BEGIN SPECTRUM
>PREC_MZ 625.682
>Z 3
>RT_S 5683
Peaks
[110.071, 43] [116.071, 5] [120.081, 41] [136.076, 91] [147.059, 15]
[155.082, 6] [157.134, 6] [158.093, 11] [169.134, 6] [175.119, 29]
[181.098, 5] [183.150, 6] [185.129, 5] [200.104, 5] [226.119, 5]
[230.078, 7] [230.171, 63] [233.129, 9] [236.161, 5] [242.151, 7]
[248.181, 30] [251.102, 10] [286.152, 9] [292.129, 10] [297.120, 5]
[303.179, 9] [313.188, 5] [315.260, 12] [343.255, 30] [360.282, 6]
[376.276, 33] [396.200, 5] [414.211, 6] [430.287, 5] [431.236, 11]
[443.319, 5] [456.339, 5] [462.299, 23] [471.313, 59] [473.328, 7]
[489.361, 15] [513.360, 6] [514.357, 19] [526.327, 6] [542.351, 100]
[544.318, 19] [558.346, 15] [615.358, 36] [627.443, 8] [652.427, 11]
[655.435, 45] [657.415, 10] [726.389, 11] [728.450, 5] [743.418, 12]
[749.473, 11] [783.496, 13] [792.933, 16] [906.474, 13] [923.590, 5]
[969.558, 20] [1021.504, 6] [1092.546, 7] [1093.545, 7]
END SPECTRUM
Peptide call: [TMT6plex]-LQALQADYQALQQR
Est. probability: 0.99
Mods: a TMT 6/10/11-plex tag on the N-terminus; Matched intensity: 64%; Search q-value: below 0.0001; Source protein: FYVE and coiled-coil domain-containing protein 1 (FYCO1, Q9BQS8); Residues: 639-652; Taxon: Homo sapiens; Neutral mass: 1874.024 Da; Stretches of unproven order: none
Fragment assignments:
- 136.076: immonium Y
- 157.134: int AL-28
- 158.093: y1-17
- 175.119: y1
- 185.129: int AL
- 200.104: int QA
- 230.171: whole tag
- 242.151: int LQ
- 286.152: y2-17
- 292.129: int YQ
- 303.179: y2
- 313.188: int QAL
- 315.260: a1
- 343.255: b1
- 414.211: y3-17
- 431.236: y3
- 443.319: a2
- 471.313: b2
- 514.357: a3
- 542.351: b3
- 544.318: y4
- 615.358: y5
- 627.443: a4
- 655.435: b4
- 726.389: y6-17
- 743.418: y6
- 783.496: b5
- 906.474: y7
- 969.558: b7
- 1021.504: y8
- 1092.546: y9
- 1093.545: y9 M+1

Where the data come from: The sample was obtained from Homo sapiens. Conditions of this sample: strain: HUDEP2; material: cells; mixed conditions: wild type and HBB knockout. Enzyme: trypsin. The fragmentation method was HCD, and the measurements were made on LTQ Orbitrap.